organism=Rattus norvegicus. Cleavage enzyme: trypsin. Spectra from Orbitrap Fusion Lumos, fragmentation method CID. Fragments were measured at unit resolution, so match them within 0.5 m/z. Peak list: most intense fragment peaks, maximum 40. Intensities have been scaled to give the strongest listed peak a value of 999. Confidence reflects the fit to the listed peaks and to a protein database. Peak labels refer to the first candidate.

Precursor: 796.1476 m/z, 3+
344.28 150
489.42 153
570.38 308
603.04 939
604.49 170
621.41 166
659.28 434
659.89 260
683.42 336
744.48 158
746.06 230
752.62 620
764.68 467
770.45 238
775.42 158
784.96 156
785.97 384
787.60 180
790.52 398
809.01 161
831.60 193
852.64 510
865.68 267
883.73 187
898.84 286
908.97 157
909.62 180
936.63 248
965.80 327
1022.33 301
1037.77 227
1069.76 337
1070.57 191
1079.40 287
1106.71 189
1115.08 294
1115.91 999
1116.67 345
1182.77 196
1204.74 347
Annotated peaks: 344.28 is b(1)+; 570.38 is b(3)+; 603.04 is y(6)++; 621.41 is y(3)+; 659.28 is y(7)++; 683.42 is b(4)+; 752.62 is y(9)++; 770.45 is b(5)+; 790.52 is precursor-H2O+++; 809.01 is y(10)++; 852.64 is y(11)++; 865.68 is b(6)-H2O+; 883.73 is b(12)++ or b(6)+; 908.97 is y(12)++; 965.80 is y(13)++; 1022.33 is y(14)++; 1069.76 is b(8)+; 1070.57 is b(8)+ isotope; 1182.77 is b(9)+; 1204.74 is y(6)+
Putative peptide: [+229.1629]-NILLSIGELPK[+229.1629]EMNK[+229.1629] - 99%
PTMs: a TMT 6/10/11-plex tag on the N-terminus, a TMT 6/10/11-plex tag on K11 and a TMT 6/10/11-plex tag on K15; Chemical formula: C99[13C]12H191N22[15N]3O29S; Calculated mass: 2385.4274 Da; Intensity explained: 54%; Backbone bonds with an ion: 9 of 14; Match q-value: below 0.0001; From protein: Microsomal triglyceride transfer protein large subunit (Mttp, D4A1W8); Residues: 559-573; Neutral mass: 2385.421 Da